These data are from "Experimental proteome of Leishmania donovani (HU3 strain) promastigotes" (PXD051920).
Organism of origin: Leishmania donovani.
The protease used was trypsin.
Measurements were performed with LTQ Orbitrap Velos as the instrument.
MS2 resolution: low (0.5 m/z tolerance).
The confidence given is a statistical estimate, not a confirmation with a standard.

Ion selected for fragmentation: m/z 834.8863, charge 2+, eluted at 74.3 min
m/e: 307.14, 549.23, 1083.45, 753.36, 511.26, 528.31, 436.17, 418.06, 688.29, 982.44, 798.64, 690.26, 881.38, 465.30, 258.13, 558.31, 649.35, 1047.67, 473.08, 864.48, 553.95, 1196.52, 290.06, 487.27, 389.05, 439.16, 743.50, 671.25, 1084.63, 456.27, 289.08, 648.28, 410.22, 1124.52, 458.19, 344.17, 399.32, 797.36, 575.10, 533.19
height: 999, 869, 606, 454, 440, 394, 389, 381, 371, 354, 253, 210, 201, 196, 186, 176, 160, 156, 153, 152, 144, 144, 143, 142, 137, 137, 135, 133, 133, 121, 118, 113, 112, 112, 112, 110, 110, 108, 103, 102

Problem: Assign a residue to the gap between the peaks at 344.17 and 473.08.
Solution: Difference 128.91, in line with glutamate (E) (residue mass 129.04).

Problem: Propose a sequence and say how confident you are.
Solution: VEDEITTQQNC[Carbamidomethyl]GFK (confidence 99%)

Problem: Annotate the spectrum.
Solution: 344.17 b3 | 473.08 b4 | 511.26 y4 | 533.19 y9-H2O²⁺ | 558.31 a5 | 753.36 y6 | 881.38 y7 | 982.44 y8 | 1083.45 y9 | 1084.63 y9 isotope | 1196.52 y10

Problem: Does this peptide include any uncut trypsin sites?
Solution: No missed sites.

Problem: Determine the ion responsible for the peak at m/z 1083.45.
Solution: The ion y9 accounts for m/z 1083.45: the last 9 residues (TTQQNCGFK), charge 1+.

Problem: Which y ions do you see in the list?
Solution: y4, y6, y7, y8, y9 and y10.